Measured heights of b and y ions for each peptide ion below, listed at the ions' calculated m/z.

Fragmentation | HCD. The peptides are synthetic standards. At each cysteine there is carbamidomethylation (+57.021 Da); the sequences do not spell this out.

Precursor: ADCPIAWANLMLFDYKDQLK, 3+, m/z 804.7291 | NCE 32
347.10,1.00 "b3+"
1033.54,0.84 "y17++"
928.47,0.78 "y15++"
1056.54,0.62 "y8+"
892.96,0.58 "y14++"
1169.62,0.49 "y9+"
1300.66,0.46 "y10+"
799.92,0.40 "y13++"
909.47,0.36 "y7+"
794.44,0.31 "y6+"
187.07,0.26 "b2+"
503.28,0.20 "y4+"
764.40,0.19 "y12++"
985.02,0.18 "y16++"
628.28,0.12 "b6+"
1527.79,0.12 "y12+"
147.11,0.12 "y1+"
388.26,0.12 "y3+"
631.38,0.12 "y5+"
1413.74,0.10 "y11+"
1598.82,0.10 "y13+"
528.77,0.10 "y8++"
444.15,0.10 "b4+"
650.83,0.09 "y10++"
585.31,0.09 "y9++"
260.20,0.08 "y2+"
707.38,0.07 "y11++"
814.36,0.06 "b7+"
1113.56,0.05 "y18++"
397.72,0.04 "y6++"
455.24,0.02 "y7++"
1784.90,0.01 "y14+"

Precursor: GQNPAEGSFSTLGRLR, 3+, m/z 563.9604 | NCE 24
695.88,1.00 "y13++"
752.90,0.76 "y14++"
186.09,0.26 "b2+"
547.31,0.10 "y10++"
647.35,0.10 "y12++"
300.13,0.09 "b3+"
611.83,0.07 "y11++"
758.38,0.03 "b15++"
175.12,0.01 "y1+"

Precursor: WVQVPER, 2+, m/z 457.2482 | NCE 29
628.34,1.00 "y5+"
727.41,0.37 "y6+"
500.28,0.24 "y4+"
286.15,0.12 "b2+"
175.12,0.10 "y1+"
610.33,0.08 "b5+"
414.21,0.07 "b3+"

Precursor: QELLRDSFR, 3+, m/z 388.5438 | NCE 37
397.22,1.00 "y6++"
175.12,0.93 "y1+"
409.22,0.78 "y3+"
453.76,0.72 "y7++"
524.25,0.61 "y4+"
340.68,0.50 "y5++"
322.19,0.19 "y2+"
518.28,0.16 "y8++"
320.69,0.05 "b5++"
495.26,0.02 "b8++"
421.72,0.02 "b7++"
258.11,0.01 "b2+"
640.38,0.01 "b5+"

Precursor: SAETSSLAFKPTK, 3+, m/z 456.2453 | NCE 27
604.83,1.00 "y11++"
159.08,0.87 "b2+"
540.31,0.81 "y10++"
691.41,0.66 "y6+"
489.78,0.53 "y9++"
345.21,0.50 "y3+"
620.38,0.35 "y5+"
446.27,0.23 "y8++"
891.53,0.23 "y8+"
978.56,0.23 "y9+"
804.50,0.20 "y7+"
473.31,0.17 "y4+"
640.35,0.17 "y12++"
346.21,0.14 "y6++"
147.11,0.12 "y1+"
288.12,0.10 "b3+"
402.75,0.10 "y7++"
248.16,0.03 "y2+"
1079.61,0.03 "y10+"
389.17,0.02 "b4+"
310.69,0.02 "y5++"

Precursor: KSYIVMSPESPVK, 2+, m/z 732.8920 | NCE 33
973.50,1.00 "y9+"
874.43,0.90 "y8+"
656.36,0.69 "y6+"
743.39,0.61 "y7+"
343.23,0.58 "y3+"
430.27,0.51 "y4+"
1336.68,0.44 "y12+"
1086.59,0.38 "y10+"
1249.65,0.29 "y11+"
147.11,0.26 "y1+"
492.28,0.22 "b4+"
591.35,0.21 "b5+"
216.13,0.19 "b2+"
809.42,0.17 "b7+"
722.39,0.15 "b6+"
379.20,0.14 "b3+"
1122.55,0.12 "b10+"
1318.67,0.10 "b12+"
1035.52,0.08 "b9+"
246.18,0.07 "y2+"
559.31,0.04 "y5+"
610.30,0.02 "b11++"
561.78,0.01 "b10++"
906.48,0.01 "b8+"
1219.60,0.01 "b11+"
518.26,0.01 "b9++"
405.21,0.01 "b7++"

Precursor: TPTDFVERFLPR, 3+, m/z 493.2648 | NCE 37
640.34,1.00 "y10++"
532.31,0.65 "y8++"
589.82,0.40 "y9++"
688.87,0.20 "y11++"
344.72,0.13 "y5++"
175.12,0.13 "y1+"
272.17,0.10 "y2+"
199.11,0.09 "b2+"
458.77,0.08 "y7++"
385.26,0.04 "y3+"
409.24,0.04 "y6++"

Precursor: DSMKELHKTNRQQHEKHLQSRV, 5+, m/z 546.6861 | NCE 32
630.35,1.00 "y15+++"
587.65,0.63 "y14+++"
370.21,0.58 "y6++"
489.28,0.53 "y4+"
602.36,0.50 "y5+"
434.26,0.36 "y7++"
485.24,0.26 "b8++"
621.64,0.25 "b15+++"
664.33,0.25 "b16+++"
704.33,0.24 "b6+"
203.07,0.21 "b2+"
553.96,0.18 "y13+++"
739.42,0.17 "y6+"
361.22,0.15 "y3+"
756.74,0.15 "y18+++"
118.09,0.14 "y1+"
676.03,0.11 "y16+++"
301.68,0.11 "y5++"
421.20,0.11 "b7++"
713.73,0.11 "y17+++"
591.24,0.10 "b5+"
799.44,0.09 "y19+++"
578.62,0.09 "b14+++"
631.34,0.08 "y10++"

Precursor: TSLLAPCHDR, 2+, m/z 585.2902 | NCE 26
684.29,1.00 "y5+"
755.33,0.54 "y6+"
868.41,0.27 "y7+"
302.17,0.21 "b3+"
491.25,0.18 "y8++"
415.26,0.14 "b4+"
342.65,0.10 "y5++"
486.29,0.09 "b5+"
378.17,0.09 "y6++"
434.71,0.08 "y7++"
189.09,0.07 "b2+"
981.49,0.07 "y8+"
534.77,0.06 "y9++"
175.12,0.05 "y1+"
995.46,0.02 "b9+"
587.24,0.02 "y4+"
290.15,0.01 "y2+"
427.20,0.01 "y3+"
880.43,0.01 "b8+"

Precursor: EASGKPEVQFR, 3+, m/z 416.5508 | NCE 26
524.28,1.00 "y9++"
775.41,0.94 "y6+"
450.25,0.64 "y3+"
322.19,0.31 "y2+"
388.21,0.28 "y6++"
480.77,0.26 "y8++"
549.31,0.18 "y4+"
452.26,0.15 "y7++"
559.80,0.12 "y10++"
175.12,0.06 "y1+"
678.36,0.05 "y5+"
201.09,0.04 "b2+"
225.63,0.04 "y3++"
275.16,0.02 "y4++"
570.29,0.01 "b6+"

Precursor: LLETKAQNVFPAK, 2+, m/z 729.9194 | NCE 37
315.20,1.00 "y3+"
147.11,0.52 "y1+"
227.18,0.43 "b2+"
462.27,0.23 "y4+"
874.48,0.23 "y8+"
218.15,0.22 "y2+"
1103.62,0.08 "y10+"
501.79,0.08 "y9++"
1002.57,0.08 "y9+"
356.22,0.08 "b3+"
1232.66,0.07 "y11+"
656.40,0.07 "b6+"
675.38,0.06 "y6+"
898.50,0.06 "b8+"
784.46,0.05 "b7+"
561.34,0.05 "y5+"

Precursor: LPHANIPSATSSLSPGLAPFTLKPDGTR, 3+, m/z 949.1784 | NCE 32
1131.62,1.00 "y10+"
566.31,0.40 "y10++"
545.27,0.39 "y5+"
1469.81,0.39 "y14+"
646.37,0.39 "b6+"
333.19,0.35 "y3+"
735.41,0.34 "y14++"
1202.65,0.27 "y11+"
533.28,0.21 "b5+"
673.36,0.16 "y6+"
1100.58,0.15 "y22++"
1376.72,0.15 "b14+"
887.49,0.14 "y8+"
601.83,0.14 "y11++"
1556.84,0.11 "y15+"
786.45,0.11 "y7+"
688.86,0.09 "b14++"
1289.68,0.08 "b13+"
501.77,0.08 "b10++"
348.20,0.08 "b3+"
778.93,0.08 "y15++"
1176.60,0.08 "b12+"
901.49,0.08 "b9+"
1034.56,0.07 "y9+"
1372.76,0.06 "y13+"
175.12,0.06 "y1+"
419.24,0.06 "b4+"
211.14,0.05 "b2+"
517.79,0.05 "y9++"
1002.54,0.04 "b10+"
1089.57,0.04 "b11+"
1315.74,0.04 "y12+"
765.90,0.04 "b16++"
451.25,0.04 "b9++"
658.37,0.04 "y12++"
645.35,0.04 "b13++"
1714.91,0.03 "b18+"
444.25,0.03 "y8++"
588.80,0.03 "b12++"
830.45,0.03 "b8+"
1157.13,0.02 "y23++"
1669.93,0.02 "y16+"
337.19,0.02 "y6++"
1318.20,0.02 "y26++"
1214.15,0.02 "y24++"
1249.67,0.02 "y25++"
822.44,0.02 "b17++"
906.49,0.01 "b19++"
686.88,0.01 "y13++"
743.42,0.01 "b7+"
448.22,0.01 "y4+"